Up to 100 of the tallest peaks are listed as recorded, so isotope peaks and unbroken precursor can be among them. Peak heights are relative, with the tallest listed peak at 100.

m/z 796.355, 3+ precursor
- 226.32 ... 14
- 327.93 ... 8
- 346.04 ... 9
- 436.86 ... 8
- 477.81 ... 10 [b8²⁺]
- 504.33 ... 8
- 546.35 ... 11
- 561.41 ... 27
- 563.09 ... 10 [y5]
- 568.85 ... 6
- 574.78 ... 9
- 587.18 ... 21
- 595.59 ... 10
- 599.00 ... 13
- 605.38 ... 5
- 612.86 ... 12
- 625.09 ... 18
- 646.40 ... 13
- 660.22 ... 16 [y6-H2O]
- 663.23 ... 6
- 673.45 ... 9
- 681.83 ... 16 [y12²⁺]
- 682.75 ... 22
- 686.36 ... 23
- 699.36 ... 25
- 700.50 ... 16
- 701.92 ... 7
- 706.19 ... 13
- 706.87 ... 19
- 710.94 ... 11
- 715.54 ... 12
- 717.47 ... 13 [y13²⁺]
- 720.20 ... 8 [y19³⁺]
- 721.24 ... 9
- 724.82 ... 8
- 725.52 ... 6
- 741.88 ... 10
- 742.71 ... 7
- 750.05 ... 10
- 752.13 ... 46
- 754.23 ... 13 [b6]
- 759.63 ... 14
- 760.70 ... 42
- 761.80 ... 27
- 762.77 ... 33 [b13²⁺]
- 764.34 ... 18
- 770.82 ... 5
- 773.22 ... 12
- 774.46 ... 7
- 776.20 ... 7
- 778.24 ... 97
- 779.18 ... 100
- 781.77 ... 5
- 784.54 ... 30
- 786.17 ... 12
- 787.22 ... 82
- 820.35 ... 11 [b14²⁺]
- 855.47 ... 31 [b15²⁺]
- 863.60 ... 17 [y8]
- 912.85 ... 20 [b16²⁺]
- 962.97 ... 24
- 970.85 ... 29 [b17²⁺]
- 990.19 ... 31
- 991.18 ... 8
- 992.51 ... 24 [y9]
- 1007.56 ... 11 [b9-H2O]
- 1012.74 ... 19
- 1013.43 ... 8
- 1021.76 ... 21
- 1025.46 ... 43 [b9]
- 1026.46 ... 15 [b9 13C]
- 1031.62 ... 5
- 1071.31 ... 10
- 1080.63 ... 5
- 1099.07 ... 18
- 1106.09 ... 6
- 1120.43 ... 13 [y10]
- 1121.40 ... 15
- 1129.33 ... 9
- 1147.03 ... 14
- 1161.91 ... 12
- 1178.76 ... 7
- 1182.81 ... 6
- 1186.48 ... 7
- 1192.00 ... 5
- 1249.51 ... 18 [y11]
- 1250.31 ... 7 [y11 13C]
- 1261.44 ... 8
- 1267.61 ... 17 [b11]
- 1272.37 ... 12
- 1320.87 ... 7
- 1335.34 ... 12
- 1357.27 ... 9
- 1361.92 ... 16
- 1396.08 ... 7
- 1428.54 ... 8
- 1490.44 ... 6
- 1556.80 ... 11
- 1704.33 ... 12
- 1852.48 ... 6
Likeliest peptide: QTEHEESLALEQENADDTEAK
Match probability: 0.99
Other possibilities: n/a
Monoisotopic mass: 2386.0408 Da | Share of listed intensity explained: 23% | Backbone bonds with an ion: 12 of 20 | From protein: Uncharacterized protein (KP509_34G055000, A0A8T2QK62) | Organism: Ceratopteris richardii | Order not shown by the fragments: Q1-T2, E3-E6, S7-L8, T18-K21

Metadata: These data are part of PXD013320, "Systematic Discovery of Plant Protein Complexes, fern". Sample organism: Ceratopteris richardii. Sample details: run type: fraction series; material: frond extract; extract: native extract, size exclusion chromatography. Proteins were digested with trypsin. Measurements were performed with Orbitrap Fusion as the instrument. Expect fragment mass errors of up to 0.5 m/z.